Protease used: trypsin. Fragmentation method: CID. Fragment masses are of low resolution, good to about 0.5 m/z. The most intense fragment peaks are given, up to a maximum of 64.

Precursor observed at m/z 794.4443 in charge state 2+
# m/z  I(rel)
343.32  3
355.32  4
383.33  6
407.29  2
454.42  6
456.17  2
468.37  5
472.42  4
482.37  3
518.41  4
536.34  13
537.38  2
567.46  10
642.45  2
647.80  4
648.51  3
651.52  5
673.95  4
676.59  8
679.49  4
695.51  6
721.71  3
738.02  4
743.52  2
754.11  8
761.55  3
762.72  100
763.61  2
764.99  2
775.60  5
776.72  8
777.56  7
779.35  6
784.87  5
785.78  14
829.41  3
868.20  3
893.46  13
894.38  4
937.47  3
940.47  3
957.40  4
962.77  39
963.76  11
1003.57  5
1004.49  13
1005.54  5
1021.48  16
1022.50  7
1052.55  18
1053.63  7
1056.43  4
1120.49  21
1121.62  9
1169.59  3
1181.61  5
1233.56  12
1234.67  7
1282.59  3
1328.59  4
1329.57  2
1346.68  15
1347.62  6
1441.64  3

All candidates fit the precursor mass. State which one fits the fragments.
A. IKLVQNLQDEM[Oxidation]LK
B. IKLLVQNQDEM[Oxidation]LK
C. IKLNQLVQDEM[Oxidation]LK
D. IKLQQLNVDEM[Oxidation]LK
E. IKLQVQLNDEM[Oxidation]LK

Choice B, IKLLVQNQDEM[Oxidation]LK.

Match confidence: confident
Assigned peaks: 355.32 is b3, 407.29 is y3, 468.37 is b4, 536.34 is y4, 537.38 is y4 13C, 567.46 is b5, 673.95 is y11^2, 695.51 is b6, 738.02 is y12^2, 779.35 is y6, 785.78 is p-H2O^2, 893.46 is y7, 894.38 is y7 13C, 937.47 is b8, 1004.49 is y8-NH3, 1005.54 is y8-NH3 13C, 1021.48 is y8, 1022.50 is y8 13C, 1052.55 is b9, 1053.63 is b9 13C, 1120.49 is y9, 1121.62 is y9 13C, 1181.61 is b10, 1233.56 is y10, 1234.67 is y10 13C, 1346.68 is y11, 1347.62 is y11 13C, 1441.64 is b12